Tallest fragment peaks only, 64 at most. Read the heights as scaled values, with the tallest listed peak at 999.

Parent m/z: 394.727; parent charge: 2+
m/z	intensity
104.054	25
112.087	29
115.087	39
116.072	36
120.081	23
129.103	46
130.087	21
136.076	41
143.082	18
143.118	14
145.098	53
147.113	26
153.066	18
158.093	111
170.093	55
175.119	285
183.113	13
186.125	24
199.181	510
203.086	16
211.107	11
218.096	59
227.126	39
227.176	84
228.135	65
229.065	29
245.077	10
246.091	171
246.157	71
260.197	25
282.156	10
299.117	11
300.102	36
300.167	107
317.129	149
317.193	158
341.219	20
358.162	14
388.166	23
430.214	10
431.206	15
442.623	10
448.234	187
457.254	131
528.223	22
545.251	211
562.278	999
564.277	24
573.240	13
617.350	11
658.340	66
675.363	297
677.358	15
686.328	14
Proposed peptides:
- LLNMAAR - secure
Modified residues: none; Formula: C33H61N11O9S; Bond coverage: 6 of 6; Protein match: DUF1957 domain-containing protein (FUT82_06130, A0A0B7GR54); Position in protein: 446-452; Order not shown by the fragments: none
Annotation: M immonium at 104.054 | R-NH3 immonium at 112.087 | int(AA-CO) at 115.087 | int(AA) at 143.082 | y1-NH3 at 158.093 | y1 at 175.119 | a2 at 199.181 | int(MA) at 203.086 | int(NM-CO) at 218.096 | b2 at 227.176 | int(LN) at 228.135 | int(NM) at 246.091 | y2 at 246.157 | y3-NH3 at 300.167 | int(NMA) at 317.129 | y3 at 317.193 | b3 at 341.219 | int(NMAA) at 388.166 | int(LNMA) at 430.214 | y4-NH3 at 431.206 | y4 at 448.234 | y5-NH3 at 545.251 | y5 at 562.278 | y6-NH3 at 658.340 | y6 at 675.363

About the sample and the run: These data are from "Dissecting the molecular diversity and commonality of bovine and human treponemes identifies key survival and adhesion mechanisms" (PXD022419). Sample conditions: material: cell pellet. Digest: trypsin. The instrument used was Q Exactive.